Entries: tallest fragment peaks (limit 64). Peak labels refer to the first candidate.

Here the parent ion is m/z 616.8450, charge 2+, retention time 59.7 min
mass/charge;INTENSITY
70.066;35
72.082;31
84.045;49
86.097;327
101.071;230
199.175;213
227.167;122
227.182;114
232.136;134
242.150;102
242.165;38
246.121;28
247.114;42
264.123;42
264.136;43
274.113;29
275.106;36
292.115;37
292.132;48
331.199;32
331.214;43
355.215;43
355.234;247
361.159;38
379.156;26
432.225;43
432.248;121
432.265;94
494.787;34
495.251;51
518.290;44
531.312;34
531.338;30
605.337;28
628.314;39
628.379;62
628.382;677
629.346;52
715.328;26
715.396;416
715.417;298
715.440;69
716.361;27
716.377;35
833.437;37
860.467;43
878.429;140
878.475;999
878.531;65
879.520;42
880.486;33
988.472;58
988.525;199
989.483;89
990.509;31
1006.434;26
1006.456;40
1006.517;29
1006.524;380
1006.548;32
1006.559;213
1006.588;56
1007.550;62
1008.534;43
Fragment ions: 878.48 is y8, 1006.52 is y9, 86.10 is immonium L/I, 715.42 is y7, 355.23 is b3, 101.07 is immonium Q, 199.18 is a2, 988.53 is y9-H2O, 232.14 is y2, 432.25 is y4, 227.18 is b2, 242.15 is int LQ, 989.48 is y9-NH3, 628.38 is y6, 495.25 is y9-NH3++, 84.05 is immonium Q-NH3, 292.13 is int QY, 518.29 is b4, 264.14 is int QY-CO, 331.21 is y3, 860.47 is y8-H2O, 70.07 is immonium P, 531.31 is y5, 72.08 is immonium V, 605.34 is b5, 379.16 is int QYS
Shortlist:
  ILQYSPVTVGR (99%)
Molecular formula: C56H93N15O16
Calculated mass: 1231.6925 Da
Mass error: -13.8 ppm
Share of listed intensity explained: 58%
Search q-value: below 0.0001
Species: Limosilactobacillus reuteri
Precursor neutral mass: 1231.675 Da
Order not shown by the fragments: G10-R11

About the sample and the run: Conditions of this sample: organism: Lactobacillus reuteri; strain: ATCC 23272; material: cell pellet; time: 60 h growth; medium: MRS broth, anaerobic. Proteins were proteolysed with trypsin. Instrument | TripleTOF 5600.